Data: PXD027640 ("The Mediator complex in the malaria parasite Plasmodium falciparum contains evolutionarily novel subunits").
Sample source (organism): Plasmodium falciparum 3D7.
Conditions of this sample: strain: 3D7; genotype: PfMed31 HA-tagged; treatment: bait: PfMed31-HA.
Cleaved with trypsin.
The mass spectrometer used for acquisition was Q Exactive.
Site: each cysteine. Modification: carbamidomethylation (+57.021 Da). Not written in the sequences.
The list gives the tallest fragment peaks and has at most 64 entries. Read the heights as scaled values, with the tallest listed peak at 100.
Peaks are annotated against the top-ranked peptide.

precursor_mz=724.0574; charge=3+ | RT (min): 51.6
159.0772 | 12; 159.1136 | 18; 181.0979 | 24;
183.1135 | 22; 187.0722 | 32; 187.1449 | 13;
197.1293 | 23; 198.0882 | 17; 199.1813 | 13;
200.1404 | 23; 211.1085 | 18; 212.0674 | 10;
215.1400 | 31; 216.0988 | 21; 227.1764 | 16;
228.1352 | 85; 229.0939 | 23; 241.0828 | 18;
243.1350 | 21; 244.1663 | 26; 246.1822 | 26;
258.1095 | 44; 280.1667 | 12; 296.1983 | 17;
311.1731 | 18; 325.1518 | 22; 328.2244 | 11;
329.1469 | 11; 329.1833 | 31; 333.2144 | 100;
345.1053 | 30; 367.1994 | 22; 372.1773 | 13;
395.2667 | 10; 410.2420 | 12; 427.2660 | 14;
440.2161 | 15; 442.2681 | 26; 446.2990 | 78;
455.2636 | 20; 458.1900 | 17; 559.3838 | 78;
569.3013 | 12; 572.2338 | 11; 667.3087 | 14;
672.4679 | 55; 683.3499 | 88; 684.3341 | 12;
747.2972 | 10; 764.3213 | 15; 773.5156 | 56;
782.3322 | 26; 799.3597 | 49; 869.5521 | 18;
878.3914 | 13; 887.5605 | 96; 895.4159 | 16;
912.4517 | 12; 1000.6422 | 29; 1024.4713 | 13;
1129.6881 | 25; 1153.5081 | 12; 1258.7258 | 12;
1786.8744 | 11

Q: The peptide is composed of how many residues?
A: The peptide has 19 residues.

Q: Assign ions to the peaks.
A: 246.1822 = y2 +VK | 333.2144 = y3 +S | 446.2990 = y4 +L | 559.3838 = y5 +L | 672.4679 = y6 +L | 773.5156 = y7 +T | 887.5605 = y8 +N | 1000.6422 = y9 +L | 1129.6881 = y10 +E | 1258.7258 = y11 +E | 228.1352 = b2 +IN | 455.2636 = b4 +NL | 569.3013 = b5 +N | 684.3341 = b6 +D | 799.3597 = b7 +D | 912.4517 = b8 +L | 215.1400 = y4-NH3 2+ | 328.2244 = y6-NH3 2+ | 869.5521 = y8-H2O | 211.1085 = b2-NH3 | 325.1518 = b3-NH3 | 667.3087 = b6-NH3 | 782.3322 = b7-NH3 | 895.4159 = b8-NH3 | 1024.4713 = b9-NH3 | 1153.5081 = b10-NH3 | 200.1404 = a2 | 427.2660 = a4 | 198.0882 = int. NT-H2O | 199.1813 = int. LL-CO | 216.0988 = int. NT | 227.1764 = int. LL | 229.0939 = int. NN | 243.1350 = int. LE | 311.1731 = int. LNT-H2O | 329.1833 = int. LNT | 345.1053 = int. NDD | 372.1773 = int. LEE | 442.2681 = int. LNTL | 458.1900 = int. LNDD

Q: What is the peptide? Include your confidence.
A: INNLNDDLEELNTLLLSVK
Estimated confidence: secure, 99%